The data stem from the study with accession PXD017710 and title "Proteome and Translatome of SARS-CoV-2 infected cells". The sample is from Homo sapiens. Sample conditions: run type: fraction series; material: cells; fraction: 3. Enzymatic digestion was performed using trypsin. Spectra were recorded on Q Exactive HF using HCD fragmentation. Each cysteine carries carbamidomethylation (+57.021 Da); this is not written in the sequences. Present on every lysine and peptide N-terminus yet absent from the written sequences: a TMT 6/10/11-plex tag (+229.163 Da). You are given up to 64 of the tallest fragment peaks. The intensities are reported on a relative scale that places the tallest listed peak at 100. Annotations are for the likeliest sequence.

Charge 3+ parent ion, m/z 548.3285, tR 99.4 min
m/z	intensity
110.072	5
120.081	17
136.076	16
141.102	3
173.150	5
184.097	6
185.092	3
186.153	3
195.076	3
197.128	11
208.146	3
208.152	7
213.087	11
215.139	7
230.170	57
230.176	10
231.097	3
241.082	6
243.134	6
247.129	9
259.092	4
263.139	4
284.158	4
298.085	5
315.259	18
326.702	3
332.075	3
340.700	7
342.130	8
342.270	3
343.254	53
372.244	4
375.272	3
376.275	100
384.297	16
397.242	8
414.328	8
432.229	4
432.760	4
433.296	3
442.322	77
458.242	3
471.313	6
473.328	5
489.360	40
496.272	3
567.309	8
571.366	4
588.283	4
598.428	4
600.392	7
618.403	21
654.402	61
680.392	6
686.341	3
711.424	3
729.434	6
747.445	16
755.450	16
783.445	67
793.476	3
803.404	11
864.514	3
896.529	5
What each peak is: 376.275 (y1), 442.322 (b2), 783.445 (b5), 654.402 (b4), 230.170 (tag ion), 343.254 (b1), 489.360 (y2), 618.403 (y3), 315.259 (a1), 755.450 (a5), 747.445 (y4), 197.128 (int. VP), 213.087 (int. PD), 342.130 (int. PDE), 414.328 (a2), 215.139 (int. EI-CO), 600.392 (y3-H2O), 241.082 (int. EE-H2O), 729.434 (y4-H2O), 243.134 (int. EI), 896.529 (b6), 259.092 (int. EE), 231.097 (int. EE-CO), 185.092 (int. PD-CO)
What it could be:
  IVPDEIEEIK (high, 99%)
Modifications: only the fixed ones
Formula: C69[13C]8H129N13[15N]2O23
Monoisotopic mass: 1641.9595 Da
Error: +2.5 ppm
Bond coverage: 8 of 9